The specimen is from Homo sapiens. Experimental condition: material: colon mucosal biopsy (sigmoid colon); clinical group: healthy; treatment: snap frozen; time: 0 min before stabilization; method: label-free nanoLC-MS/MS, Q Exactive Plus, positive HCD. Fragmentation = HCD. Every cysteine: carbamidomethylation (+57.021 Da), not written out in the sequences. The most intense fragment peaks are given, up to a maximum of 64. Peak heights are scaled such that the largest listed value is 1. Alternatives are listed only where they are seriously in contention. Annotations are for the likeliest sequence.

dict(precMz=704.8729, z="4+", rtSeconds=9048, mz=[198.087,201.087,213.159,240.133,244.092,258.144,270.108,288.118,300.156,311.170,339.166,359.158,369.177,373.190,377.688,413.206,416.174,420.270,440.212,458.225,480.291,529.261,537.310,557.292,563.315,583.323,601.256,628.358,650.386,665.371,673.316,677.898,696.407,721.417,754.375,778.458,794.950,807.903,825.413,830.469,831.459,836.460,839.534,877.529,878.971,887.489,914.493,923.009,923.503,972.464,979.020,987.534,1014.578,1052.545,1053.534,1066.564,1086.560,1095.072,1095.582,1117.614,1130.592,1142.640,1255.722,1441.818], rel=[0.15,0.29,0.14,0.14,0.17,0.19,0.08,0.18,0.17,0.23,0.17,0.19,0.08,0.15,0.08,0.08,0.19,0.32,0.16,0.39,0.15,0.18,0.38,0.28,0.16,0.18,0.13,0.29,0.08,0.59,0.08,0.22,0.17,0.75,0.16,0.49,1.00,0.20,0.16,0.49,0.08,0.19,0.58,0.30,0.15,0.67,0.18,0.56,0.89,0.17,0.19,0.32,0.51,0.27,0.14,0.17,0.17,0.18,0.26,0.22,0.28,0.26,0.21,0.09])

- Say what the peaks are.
  y4 = 480.291; y5 +G = 537.310; y7 +GA = 665.371; y8 +L = 778.458; y9 +V = 877.529; y10 +H = 1014.578; y11 +Q = 1142.640; y12 +L = 1255.722; y12(2+) = 628.358; y13(2+) +V = 677.898; y14 +S = 1441.818; y14(2+) = 721.417; y15(2+) +F = 794.950; y16(2+) +A = 830.469; y17(2+) +N = 887.489; y18(2+) +A = 923.009; y19(2+) +E = 987.534; y21(2+) +SA = 1066.564; y22(2+) +G = 1095.072; y23(2+) +A = 1130.592; b3 +VAE = 300.156; b5 +SA = 458.225; b6 +V = 557.292; b11 = 972.464; y11-NH3(2+) = 563.315; y17-NH3(2+) = 878.971; y18-NH3(2+) = 914.493; y19-NH3(2+) = 979.020; y22-NH3(2+) = 1086.560; b4-H2O = 369.177; b5-H2O = 440.212; b9-H2O = 754.375; b10-H2O = 825.413; AE internal = 201.087; VL internal = 213.159; SAV-H2O internal = 240.133; SAV internal = 258.144; AES-H2O internal = 270.108; AES internal = 288.118; AESA internal = 359.158; y18(2+) iso1 = 923.503; y22(2+) iso1 = 1095.582

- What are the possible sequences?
  VAESAVAGSAEANAFSVLQHVLGAGPHVK
Match confidence: 0.99